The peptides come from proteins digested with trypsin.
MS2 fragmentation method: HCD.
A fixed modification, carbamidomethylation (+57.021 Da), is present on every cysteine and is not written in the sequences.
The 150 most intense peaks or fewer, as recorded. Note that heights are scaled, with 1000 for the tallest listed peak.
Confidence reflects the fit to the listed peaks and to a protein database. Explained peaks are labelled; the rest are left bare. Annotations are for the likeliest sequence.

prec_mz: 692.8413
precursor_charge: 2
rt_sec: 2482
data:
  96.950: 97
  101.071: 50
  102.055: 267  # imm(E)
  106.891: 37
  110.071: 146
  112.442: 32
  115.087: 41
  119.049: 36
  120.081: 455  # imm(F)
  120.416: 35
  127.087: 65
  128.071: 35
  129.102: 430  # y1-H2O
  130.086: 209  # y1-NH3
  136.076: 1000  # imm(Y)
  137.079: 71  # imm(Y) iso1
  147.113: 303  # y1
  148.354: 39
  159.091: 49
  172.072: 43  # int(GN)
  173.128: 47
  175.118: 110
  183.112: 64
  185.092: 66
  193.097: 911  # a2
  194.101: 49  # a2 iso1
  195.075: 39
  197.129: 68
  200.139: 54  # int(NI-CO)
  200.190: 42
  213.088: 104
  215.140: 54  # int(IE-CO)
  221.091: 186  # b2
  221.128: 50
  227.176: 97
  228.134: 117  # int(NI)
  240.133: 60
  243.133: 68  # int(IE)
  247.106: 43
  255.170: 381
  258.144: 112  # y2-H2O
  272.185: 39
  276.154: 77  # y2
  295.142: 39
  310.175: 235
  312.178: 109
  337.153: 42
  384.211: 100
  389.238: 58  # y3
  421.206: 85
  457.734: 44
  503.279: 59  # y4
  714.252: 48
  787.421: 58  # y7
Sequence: GYETFGNINIEK [0.50]; or GYETFGNLNIEK [0.50]
Leucine and isoleucine cannot be told apart here.